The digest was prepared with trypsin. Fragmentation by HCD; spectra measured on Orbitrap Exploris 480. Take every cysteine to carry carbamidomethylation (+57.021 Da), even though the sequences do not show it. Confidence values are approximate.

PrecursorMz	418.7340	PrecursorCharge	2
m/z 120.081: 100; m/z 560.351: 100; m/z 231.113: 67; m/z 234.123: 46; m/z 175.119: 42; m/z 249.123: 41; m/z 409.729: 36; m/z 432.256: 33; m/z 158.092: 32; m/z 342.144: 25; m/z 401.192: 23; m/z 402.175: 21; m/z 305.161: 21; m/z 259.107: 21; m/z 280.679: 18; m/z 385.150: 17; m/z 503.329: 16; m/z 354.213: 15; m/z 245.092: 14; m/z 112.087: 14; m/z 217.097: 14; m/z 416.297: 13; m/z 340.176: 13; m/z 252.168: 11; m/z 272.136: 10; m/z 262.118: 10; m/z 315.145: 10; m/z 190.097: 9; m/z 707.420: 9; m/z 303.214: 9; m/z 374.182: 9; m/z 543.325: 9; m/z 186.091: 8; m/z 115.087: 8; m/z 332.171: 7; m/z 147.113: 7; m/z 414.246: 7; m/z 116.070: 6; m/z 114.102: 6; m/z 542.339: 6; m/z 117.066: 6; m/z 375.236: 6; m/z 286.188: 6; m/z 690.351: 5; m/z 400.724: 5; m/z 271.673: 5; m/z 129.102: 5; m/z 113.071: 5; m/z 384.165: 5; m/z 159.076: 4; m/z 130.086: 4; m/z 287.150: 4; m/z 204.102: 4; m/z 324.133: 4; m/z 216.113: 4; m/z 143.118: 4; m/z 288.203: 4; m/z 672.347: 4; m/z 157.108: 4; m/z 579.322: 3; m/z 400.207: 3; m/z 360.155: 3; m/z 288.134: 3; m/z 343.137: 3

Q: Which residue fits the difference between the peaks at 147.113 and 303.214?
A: Between the peaks lies a gap of 156.101, matching arginine (R), for which the residue mass is 156.101.

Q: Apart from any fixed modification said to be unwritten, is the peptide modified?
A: None.

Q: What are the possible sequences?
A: EFGSLRK
Confidence in the match: 0.99

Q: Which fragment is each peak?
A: 147.113 = y1; 303.214 = y2; 416.297 = y3; 503.329 = y4; 252.168 = y4^2+; 560.351 = y5; 280.679 = y5^2+; 707.420 = y6; 354.213 = y6^2+; 690.351 = b6; 129.102 = y1-H2O; 130.086 = y1-NH3; 286.188 = y2-NH3; 542.339 = y5-H2O; 543.325 = y5-NH3; 271.673 = y5-H2O^2+; 259.107 = b2-H2O; 672.347 = b6-H2O; 249.123 = a2; 409.729 = prec-H2O^2+; 414.246 = internal GSLR; 112.087 = imm. R-NH3; 120.081 = imm. F

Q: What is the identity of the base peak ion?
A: m/z 120.081 represents imm. F, namely the immonium ion of phenylalanine.

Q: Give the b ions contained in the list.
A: b6.